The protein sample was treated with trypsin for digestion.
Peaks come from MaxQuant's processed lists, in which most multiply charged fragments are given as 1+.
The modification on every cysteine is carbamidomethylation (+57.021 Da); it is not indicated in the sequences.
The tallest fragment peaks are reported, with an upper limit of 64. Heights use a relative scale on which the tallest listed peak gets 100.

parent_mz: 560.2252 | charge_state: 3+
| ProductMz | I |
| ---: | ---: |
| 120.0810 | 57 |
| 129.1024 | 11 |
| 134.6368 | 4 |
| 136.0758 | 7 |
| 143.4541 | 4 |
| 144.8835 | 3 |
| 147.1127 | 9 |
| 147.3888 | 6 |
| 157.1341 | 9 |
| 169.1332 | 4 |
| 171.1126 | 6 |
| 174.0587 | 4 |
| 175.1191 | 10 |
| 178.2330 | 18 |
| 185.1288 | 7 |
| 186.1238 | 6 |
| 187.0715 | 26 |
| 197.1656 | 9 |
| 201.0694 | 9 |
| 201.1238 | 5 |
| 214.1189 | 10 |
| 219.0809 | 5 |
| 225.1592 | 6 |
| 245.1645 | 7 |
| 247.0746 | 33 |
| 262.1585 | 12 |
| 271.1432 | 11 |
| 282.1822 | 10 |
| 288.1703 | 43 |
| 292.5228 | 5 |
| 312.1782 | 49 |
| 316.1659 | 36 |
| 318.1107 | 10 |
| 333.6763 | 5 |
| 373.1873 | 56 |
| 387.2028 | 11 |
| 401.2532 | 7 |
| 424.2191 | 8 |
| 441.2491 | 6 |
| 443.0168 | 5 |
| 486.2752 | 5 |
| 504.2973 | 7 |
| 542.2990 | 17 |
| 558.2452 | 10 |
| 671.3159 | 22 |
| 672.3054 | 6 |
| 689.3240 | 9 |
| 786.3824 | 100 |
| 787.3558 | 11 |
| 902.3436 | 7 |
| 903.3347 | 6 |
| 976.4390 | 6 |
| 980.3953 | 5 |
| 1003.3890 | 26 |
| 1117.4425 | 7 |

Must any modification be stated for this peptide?
Modifications to report: none.

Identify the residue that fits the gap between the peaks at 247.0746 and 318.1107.
Peak-to-peak difference 71.0361; matches alanine (A), residue mass 71.0371.

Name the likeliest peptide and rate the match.
* MDALMNTDNDMDHR (firm)

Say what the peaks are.
y1 = 175.1191; y2 = 312.1782; y4 = 558.2452; y7 = 902.3436; y8 = 1003.3890; y9 = 1117.4425; b2 = 247.0746; b3 = 318.1107; a2 = 219.0809

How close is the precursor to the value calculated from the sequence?
The computed m/z is 560.2255; the error is therefore -0.4 ppm.